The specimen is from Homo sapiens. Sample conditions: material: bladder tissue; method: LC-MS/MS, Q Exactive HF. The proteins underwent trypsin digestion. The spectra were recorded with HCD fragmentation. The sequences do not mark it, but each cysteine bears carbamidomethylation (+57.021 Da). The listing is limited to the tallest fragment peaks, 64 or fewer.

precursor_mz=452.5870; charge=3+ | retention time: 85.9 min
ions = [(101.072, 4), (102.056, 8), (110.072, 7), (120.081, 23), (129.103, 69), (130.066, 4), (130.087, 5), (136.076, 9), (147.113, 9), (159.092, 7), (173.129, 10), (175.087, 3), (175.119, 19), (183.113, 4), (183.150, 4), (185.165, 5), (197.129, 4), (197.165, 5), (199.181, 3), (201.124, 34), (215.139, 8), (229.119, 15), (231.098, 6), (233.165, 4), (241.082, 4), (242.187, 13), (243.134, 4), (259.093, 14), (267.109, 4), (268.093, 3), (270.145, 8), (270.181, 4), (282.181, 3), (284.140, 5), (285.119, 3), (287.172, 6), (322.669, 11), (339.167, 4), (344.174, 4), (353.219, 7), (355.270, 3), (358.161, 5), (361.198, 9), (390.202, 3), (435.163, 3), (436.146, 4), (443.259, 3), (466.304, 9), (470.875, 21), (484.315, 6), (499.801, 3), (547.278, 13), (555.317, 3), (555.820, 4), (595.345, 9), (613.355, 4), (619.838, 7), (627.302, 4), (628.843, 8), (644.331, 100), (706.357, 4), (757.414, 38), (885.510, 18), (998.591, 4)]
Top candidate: VEELKLPWWR
Confidence: 0.99
Modified residues: none | Molecular formula: C66H98N16O15 | Calculated monoisotopic mass: 1354.7398 Da | Share of listed intensity explained: 58% | Protein: Protein FAM83C (FAM83C, Q9BQN1) | Residues: 23-32 | Observed mass: 1354.739 Da
Annotated peaks: 102.06: E immonium | 159.09: W immonium | 175.12: y1 | 201.12: a2 | 215.14: internal EL-CO | 229.12: b2 | 231.10: internal EE-CO | 241.08: internal EE-H2O | 242.19: internal LK | 243.13: internal EL | 259.09: internal EE | 284.14: internal PW | 322.67: y4^2+ | 344.17: y2-NH3 | 355.27: internal LKL | 358.16: b3 | 361.20: y2 | 443.26: y6^2+ | 484.32: internal ELKL | 499.80: y7^2+ | 547.28: y3 | 555.32: y8-H2O^2+ | 555.82: y8-H2O^2+ isotope | 619.84: y9-H2O^2+ | 627.30: y4-NH3 | 628.84: y9^2+ | 644.33: y4 | 757.41: y5 | 885.51: y6 | 998.59: y7